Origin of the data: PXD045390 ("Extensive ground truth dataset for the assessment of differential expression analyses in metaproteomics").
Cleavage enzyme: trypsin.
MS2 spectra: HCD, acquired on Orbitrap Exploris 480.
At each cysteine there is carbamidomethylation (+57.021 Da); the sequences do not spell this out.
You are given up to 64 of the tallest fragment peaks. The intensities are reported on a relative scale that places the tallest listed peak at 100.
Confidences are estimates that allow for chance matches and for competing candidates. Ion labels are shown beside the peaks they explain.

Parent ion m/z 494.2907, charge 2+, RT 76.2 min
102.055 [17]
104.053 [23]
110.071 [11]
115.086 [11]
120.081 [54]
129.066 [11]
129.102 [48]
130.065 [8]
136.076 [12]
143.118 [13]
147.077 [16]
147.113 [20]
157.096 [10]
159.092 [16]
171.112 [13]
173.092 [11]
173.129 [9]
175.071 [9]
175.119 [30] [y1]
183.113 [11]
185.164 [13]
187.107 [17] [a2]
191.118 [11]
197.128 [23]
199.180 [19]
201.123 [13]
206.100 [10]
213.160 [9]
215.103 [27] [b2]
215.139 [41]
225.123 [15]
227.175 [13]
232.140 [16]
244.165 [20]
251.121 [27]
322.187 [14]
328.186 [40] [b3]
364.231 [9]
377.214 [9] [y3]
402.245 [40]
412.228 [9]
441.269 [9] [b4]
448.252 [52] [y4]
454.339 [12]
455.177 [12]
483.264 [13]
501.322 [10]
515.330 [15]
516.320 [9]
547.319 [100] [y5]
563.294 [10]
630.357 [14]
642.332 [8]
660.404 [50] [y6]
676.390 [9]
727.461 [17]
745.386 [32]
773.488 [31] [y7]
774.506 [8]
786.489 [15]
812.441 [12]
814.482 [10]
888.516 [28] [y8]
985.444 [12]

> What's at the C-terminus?
Arginine, written R.

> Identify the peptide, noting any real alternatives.
1. VDLLVATTR	highly likely
Probably co-isolated: ELDDLGIGR, 2+, precursor 494.26. Ions: 232.140: y2, 402.245: y4, 515.330: y5, 630.357: y6, 745.386: y7